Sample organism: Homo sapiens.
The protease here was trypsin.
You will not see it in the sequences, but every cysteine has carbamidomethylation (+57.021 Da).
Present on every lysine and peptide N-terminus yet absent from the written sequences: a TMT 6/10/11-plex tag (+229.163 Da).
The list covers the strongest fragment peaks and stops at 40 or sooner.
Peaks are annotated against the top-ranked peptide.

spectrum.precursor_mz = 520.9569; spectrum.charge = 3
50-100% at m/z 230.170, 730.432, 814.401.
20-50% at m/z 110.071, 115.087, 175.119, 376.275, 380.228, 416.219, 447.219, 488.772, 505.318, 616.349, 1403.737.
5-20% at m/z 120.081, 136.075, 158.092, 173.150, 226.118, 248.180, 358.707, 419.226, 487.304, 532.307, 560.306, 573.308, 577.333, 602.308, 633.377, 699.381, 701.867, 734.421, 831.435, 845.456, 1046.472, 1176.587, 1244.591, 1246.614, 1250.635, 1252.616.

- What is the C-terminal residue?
  K, that is, lysine.

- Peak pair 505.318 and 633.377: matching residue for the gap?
  The gap comes to 128.059. The residue that fits is glutamine (Q), residue mass 128.059.

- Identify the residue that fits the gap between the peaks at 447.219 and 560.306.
  Observed difference: 113.087. Matching residue: leucine or isoleucine (L/I). Residue mass: 113.084.

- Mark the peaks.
  m/z 376.275: y1 +K
m/z 505.318: y2 +E
m/z 633.377: y3 +Q
m/z 730.432: y4 +P
m/z 845.456: y5 +D
m/z 447.219: b2 +GC
m/z 560.306: b3 +L
m/z 358.707: b4^2 +R
m/z 831.435: b5 +D
m/z 416.219: b5^2
m/z 487.304: y2-H2O
m/z 616.349: y3-NH3
m/z 699.381: b4-NH3
m/z 814.401: b5-NH3
m/z 419.226: a2
m/z 532.307: a3
m/z 226.118: internal-PQ
m/z 230.170: intact tag

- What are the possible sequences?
  GCLRDPQEK, 99%

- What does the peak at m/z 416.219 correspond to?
  mz=416.219; ion=b5^2; description=the first 5 residues (GCLRD), charge 2+

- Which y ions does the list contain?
  y1, y2, y3, y4 and y5.

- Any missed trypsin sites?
  1, after R4.

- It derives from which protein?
  Mitogen-activated protein kinase kinase kinase 2 (MAP3K2, Q9Y2U5), residues 423 to 431.